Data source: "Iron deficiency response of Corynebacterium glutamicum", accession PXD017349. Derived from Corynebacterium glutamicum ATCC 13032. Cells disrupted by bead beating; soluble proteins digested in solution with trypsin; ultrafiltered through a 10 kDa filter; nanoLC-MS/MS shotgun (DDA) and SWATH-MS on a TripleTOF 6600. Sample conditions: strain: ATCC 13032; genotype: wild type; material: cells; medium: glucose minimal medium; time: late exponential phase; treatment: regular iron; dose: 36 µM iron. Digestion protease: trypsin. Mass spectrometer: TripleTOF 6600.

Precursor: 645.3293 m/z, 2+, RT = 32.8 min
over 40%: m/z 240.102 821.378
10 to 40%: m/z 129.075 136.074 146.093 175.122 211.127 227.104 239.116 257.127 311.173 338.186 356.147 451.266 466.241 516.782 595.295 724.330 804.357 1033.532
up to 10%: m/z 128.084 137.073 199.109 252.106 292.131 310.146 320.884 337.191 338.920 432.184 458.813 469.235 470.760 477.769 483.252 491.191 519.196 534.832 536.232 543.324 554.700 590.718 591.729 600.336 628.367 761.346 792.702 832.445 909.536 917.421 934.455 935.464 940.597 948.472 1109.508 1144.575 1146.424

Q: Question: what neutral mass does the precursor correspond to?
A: 1288.644 Da; that is (m/z − 1.00728) times 2.

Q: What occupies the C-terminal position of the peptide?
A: Arginine [R].

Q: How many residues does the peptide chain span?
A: Its length is 10 residues.

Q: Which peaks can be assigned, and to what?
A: 466.24 y3 +YQR, 595.30 y4 +E, 724.33 y5 +E, 821.38 y6 +P, 934.46 y7 +L, 1033.53 y8 +V, 257.13 b2 +QQ, 804.36 y6-NH3, 917.42 y7-NH3, 1144.58 y9-NH3, 239.12 b2-H2O, 240.10 b2-NH3, 338.19 b3-H2O, 451.27 b4-H2O, 199.11 internal-PE-CO, 227.10 internal-PE, 292.13 internal-YQ, 356.15 internal-PEE, 136.07 imm(Y)

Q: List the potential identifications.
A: QQVLPEEYQR
Certainty: 99%

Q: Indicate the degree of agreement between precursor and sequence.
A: Error +2.2 ppm vs. calculated m/z 645.3279.

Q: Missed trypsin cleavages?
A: No.